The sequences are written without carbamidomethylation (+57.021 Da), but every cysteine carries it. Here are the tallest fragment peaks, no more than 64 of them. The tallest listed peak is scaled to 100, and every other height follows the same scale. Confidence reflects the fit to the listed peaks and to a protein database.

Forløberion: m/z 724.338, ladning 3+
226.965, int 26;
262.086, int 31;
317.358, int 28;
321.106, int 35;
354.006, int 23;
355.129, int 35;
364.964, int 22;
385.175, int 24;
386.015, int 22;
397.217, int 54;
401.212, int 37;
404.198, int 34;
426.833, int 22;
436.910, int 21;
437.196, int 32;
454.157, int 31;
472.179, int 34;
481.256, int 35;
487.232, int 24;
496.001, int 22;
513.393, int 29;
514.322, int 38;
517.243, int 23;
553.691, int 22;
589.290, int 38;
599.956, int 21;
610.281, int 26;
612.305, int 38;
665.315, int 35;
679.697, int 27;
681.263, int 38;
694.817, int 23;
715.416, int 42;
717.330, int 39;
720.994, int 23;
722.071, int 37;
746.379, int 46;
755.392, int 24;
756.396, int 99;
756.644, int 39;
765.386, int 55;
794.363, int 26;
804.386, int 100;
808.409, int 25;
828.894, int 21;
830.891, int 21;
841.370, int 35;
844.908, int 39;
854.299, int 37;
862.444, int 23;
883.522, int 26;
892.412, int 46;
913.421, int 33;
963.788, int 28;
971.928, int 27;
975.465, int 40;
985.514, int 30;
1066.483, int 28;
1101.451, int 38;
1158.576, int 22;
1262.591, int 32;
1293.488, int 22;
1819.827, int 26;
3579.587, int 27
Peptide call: YSDVVTVDVSGASSGSATSPER, probability 0.60
Observed mass: 2169.992 Da
Ion assignments: 401.212 (y3) | 589.290 (y5) | 665.315 (b6) | 746.379 (b7-H2O) | 804.386 (y8) | 844.908 (y18-H2O²⁺) | 1262.591 (b13-H2O)

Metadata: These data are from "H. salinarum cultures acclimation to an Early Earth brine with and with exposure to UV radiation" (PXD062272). Material from Halobacterium salinarum NRC-1 was analysed. Experimental condition: strain: NRC-1; material: cell envelope extract; extract: cell envelope proteins, tryptic digest. Enzyme used for proteolysis: trypsin. Run on maXis.